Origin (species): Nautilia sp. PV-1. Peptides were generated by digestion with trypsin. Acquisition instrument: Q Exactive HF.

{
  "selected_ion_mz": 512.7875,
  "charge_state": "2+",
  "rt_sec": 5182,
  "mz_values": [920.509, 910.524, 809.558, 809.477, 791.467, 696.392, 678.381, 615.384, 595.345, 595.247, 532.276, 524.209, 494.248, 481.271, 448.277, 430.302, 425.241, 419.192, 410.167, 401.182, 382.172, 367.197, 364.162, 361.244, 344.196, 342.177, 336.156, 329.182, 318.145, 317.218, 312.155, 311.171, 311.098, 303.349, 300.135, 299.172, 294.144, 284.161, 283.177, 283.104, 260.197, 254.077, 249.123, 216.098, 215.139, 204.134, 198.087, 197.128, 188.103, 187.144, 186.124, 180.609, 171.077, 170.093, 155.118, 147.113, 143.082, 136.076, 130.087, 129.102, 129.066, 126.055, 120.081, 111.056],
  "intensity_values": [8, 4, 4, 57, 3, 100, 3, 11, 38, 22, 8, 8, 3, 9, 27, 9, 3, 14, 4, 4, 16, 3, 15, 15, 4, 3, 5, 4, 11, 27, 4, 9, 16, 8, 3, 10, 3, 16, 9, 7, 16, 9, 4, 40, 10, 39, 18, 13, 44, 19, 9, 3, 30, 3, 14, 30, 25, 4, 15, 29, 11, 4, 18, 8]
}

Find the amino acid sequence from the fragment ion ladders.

The precursor has m/z 512.7875 and charge 2+, which gives a neutral mass of 1023.560 Da.

The y series goes from the C-terminus, and its starting value is water plus a proton (19.018):
y1 147.113: +128.095 = K
y2 260.197: +113.084 = L/I
y3 361.244: +101.047 = T
y4 448.277: +87.033 = S
y5 595.345: +147.068 = F
y6 696.392: +101.047 = T
y7 809.477: +113.085 = L/I
y8 910.524: +101.047 = T
The gap from the last y ion to the whole peptide (MH+) is 114.04, which corresponds to N

b ions read from the N-terminal end; the starting point is a proton (1.007):
b2 216.098: +215.091 = a gap, perhaps N + T, or Q + S
b3 329.182: +113.084 = L/I

Assigned peptide NTLTFSTLK, theoretical mass 1023.560 Da. The steps do not tell L from I, so the letters chosen there are not shown by the ladders.

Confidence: 99%
Labelled peaks:
y_6	696.392
y_7	809.477
a_2	188.103
b_2	216.098
y_5	595.345
y_1	147.113
y_1-H2O	129.102
y_4	448.277
internal TL-CO	187.144
b_2-H2O	198.087
F immonium	120.081
y_2	260.197
y_1-NH3	130.087
y_3	361.244
internal TL-H2O	197.128
internal TFS-H2O	318.145
internal TL	215.139
b_3-H2O	311.171
internal TFS	336.156
y_8	910.524
b_3	329.182
internal TF	249.123
b_3-NH3	312.155
y_6-H2O	678.381
y_7-H2O	791.467